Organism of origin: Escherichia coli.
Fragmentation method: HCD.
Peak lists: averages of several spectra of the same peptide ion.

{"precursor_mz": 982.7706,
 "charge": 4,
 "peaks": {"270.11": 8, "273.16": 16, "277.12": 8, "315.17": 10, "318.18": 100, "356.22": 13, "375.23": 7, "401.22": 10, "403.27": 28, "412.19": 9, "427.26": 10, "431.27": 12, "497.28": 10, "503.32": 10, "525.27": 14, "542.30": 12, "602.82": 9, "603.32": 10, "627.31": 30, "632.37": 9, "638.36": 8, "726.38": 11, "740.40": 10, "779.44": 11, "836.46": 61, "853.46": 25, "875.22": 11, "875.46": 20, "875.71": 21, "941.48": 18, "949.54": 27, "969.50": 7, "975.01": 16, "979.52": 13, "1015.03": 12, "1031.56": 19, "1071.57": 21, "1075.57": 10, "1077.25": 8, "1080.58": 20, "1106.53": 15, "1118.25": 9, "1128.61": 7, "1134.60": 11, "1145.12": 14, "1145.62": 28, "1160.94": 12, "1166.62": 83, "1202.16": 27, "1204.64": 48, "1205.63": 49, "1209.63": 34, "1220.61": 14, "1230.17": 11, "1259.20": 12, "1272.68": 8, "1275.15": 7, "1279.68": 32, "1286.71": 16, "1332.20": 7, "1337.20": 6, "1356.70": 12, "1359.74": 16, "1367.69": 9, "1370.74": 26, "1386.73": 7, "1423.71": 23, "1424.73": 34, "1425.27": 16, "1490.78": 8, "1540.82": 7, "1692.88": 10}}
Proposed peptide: LGFLPGDLSQKVDPYLRPLYDALFEMLGFEKVEK, 0.99
PTMs: none | Theoretical neutral mass: 3927.0532 Da | Matched intensity: 47% | Stretches of unproven order: L1-F3, P5-K11, P14-R17, P18-D21, V32-K34
Ion assignments:
270.11: internal PGD
277.12: internal FE
318.18: b3
375.23: y3
403.27: a4
431.27: b4
503.32: y4
632.37: y5
726.38: y12-H2O 2+
779.44: y6
836.46: y7
853.46: y21 3+
949.54: y8
1015.03: y17 2+
1031.56: b27 3+
1080.58: y9
1128.61: b20-NH3 2+
1166.62: y30 3+
1209.63: y10
1230.17: b22 2+
1279.68: y21 2+
1286.71: b23 2+
1337.20: y22 2+
1356.70: y11
1370.74: b13
1386.73: y23 2+
1540.82: y13